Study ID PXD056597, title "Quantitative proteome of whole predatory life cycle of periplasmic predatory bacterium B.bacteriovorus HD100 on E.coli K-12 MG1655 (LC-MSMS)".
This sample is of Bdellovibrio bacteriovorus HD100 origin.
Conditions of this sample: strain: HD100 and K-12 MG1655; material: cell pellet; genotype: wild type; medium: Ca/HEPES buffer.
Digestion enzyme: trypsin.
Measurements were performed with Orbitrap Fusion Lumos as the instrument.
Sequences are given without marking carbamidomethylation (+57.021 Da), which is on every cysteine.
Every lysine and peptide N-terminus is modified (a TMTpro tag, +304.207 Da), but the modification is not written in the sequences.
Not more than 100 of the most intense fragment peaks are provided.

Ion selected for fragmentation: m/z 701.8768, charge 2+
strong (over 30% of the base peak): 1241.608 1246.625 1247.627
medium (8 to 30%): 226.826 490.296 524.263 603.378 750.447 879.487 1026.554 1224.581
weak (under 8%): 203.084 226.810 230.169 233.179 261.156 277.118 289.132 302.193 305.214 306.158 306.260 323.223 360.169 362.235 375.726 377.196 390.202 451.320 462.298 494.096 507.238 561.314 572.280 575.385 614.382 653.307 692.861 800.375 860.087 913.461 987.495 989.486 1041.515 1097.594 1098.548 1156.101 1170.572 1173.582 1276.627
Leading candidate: GQIFEFAMR
P(correct): 99%
Modified residues: only the fixed ones; Theoretical neutral mass: 1401.7399 Da; Explained intensity: 32%; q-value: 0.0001; Species: Bdellovibrio bacteriovorus; Residues the ladder does not order: M8-R9
Explained peaks: y2 306.158; y3 377.196; y4 524.263; y5 653.307; y6 800.375; y7 913.461; y8 1041.515; b1 362.235; b2 490.296; b3 603.378; b4 750.447; b5 879.487; b6 1026.554; b7 1097.594; y2-NH3 289.132; y3-NH3 360.169; y4-NH3 507.238; a2 462.298; a3 575.385; int(IFE) 390.202; tag ion 305.214